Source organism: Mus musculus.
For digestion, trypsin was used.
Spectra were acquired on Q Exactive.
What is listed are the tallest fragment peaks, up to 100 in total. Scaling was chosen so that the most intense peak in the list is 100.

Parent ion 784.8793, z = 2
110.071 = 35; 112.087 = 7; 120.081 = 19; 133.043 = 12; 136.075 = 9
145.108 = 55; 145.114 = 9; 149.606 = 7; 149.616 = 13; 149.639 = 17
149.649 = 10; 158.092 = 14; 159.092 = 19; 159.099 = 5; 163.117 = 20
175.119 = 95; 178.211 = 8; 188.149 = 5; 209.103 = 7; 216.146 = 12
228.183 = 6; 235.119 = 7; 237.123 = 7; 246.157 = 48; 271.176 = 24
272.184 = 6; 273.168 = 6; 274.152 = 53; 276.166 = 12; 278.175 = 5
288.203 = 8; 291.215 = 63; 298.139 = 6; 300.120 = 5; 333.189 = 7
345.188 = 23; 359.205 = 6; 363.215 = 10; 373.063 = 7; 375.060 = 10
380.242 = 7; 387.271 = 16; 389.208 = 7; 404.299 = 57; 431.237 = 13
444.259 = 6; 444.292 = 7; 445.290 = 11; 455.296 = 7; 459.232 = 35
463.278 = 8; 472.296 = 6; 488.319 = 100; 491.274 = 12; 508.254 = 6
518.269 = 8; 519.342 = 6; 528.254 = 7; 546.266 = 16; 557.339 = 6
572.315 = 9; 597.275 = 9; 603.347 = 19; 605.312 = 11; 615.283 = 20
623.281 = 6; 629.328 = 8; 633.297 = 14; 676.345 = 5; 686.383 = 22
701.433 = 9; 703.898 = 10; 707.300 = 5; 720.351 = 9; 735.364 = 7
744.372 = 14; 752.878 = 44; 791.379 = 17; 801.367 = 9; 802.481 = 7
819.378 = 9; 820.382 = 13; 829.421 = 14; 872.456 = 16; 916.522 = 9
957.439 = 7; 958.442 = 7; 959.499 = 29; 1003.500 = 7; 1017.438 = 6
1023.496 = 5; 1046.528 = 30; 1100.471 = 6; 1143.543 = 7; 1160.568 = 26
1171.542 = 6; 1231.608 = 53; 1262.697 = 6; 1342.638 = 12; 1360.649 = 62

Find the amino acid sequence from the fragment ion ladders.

The neutral mass of the precursor (m/z 784.8793, 2+) is 1567.744 Da.

Start at 19.018 (water plus a proton) and follow the y series from the C-terminus:
y1 175.119: +156.101 = R
y2 288.203: +113.084 = L/I
y3 387.271: +99.068 = V
y4 488.319: +101.048 = T
y5 603.347: +115.028 = D
y? 1023.496: +420.149 = a gap of unknown composition
Subtract the last y ion from the whole peptide (MH+): 545.26 = a gap of unknown composition

b series, N-terminal residue first, counted from a proton (1.007):
b1 274.152: +273.145 = E with the terminal +144.10
b2 345.188: +71.036 = A
b3 459.232: +114.044 = N
b4 546.266: +87.034 = S
b5 633.297: +87.031 = S
b6 819.378: +186.081 = W

Across the two ladders, b 819.378 to the complement of y 603.347: 147.03 = M(+15.99)

The peptide comes out as [+144.1021]-EANSSWM[+15.9949]DTVIR, calculated mass 1567.742 Da. The masses do not tell L from I, so that choice is not read from the ladders.

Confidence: 0.99
Ion assignments:
| m/z | ion |
|---|---|
| 112.09 | Imm-R-NH3 |
| 145.11 | tag ion |
| 158.09 | y1-NH3 |
| 159.09 | Imm-W |
| 175.12 | y1 |
| 246.16 | a1 |
| 271.18 | y2-NH3 |
| 274.15 | b1 |
| 288.20 | y2 |
| 345.19 | b2 |
| 387.27 | y3 |
| 431.24 | a3 |
| 459.23 | b3 |
| 488.32 | y4 |
| 518.27 | a4 |
| 528.25 | b4-H2O |
| 546.27 | b4 |
| 603.35 | y5 |
| 615.28 | b5-H2O |
| 633.30 | b5 |
| 686.38 | y6-CH4SO |
| 752.88 | precursor-CH4SO²⁺ |
| 791.38 | a6 |
| 801.37 | b6-H2O |
| 819.38 | b6 |
| 959.50 | y8-CH4SO |
| 1017.44 | b8-CH4SO |
| 1023.50 | y8 |
| 1046.53 | y9-CH4SO |
| 1160.57 | y10-CH4SO |
| 1231.61 | y11-CH4SO |